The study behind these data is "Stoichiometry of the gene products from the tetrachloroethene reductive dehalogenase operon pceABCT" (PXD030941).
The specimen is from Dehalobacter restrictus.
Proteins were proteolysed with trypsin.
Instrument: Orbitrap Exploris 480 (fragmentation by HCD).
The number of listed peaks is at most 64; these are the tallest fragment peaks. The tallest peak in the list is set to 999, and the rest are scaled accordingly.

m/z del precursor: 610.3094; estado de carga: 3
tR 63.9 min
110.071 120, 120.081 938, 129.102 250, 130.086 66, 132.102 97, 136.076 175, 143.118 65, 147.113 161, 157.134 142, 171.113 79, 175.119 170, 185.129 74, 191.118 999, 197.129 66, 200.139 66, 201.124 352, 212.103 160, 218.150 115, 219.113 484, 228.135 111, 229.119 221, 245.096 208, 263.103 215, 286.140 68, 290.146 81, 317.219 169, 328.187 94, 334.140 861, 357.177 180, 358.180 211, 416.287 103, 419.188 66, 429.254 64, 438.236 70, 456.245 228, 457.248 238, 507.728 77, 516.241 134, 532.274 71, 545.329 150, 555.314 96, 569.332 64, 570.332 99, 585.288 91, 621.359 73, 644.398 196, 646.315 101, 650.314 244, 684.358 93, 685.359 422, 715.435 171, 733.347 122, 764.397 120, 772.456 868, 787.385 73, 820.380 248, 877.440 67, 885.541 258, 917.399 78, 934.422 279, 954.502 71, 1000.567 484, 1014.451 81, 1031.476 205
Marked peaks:
y1 +R 175.119
y2 +D 290.146
y3 +E 419.188
y4 +L 532.274
y5 +N 646.315
y6 +S 733.347
y7 +S 820.380
y8 +N 934.422
y9 +P 1031.476
y9++ 516.241
b2 +PM(ox) 245.096
b3 +I 358.180
b4 +V 457.248
b5 +L 570.332
b6 +D 685.359
y8-NH3 917.399
y9-NH3 1014.451
y9-NH3++ 507.728
b6-CH4SO 621.359
a4 429.254
internal VLD 328.187
internal NLE 357.177
Likeliest peptide: PM(ox)IVLDIPNSSNLEDR - near certain, 98%
Elemental formula: C77H129N21O28S
Monoisotopic mass: 1827.9037 Da
Explained intensity: 26%
Cleavages seen: 14 of 15
Protein: 2-hydroxyacyl-CoA dehydratase (GQ588_12615, A0A857DJ96)
Organism: Dehalobacter restrictus
Neutral mass: 1827.906 Da
Residues whose order the peaks leave open: P1-M2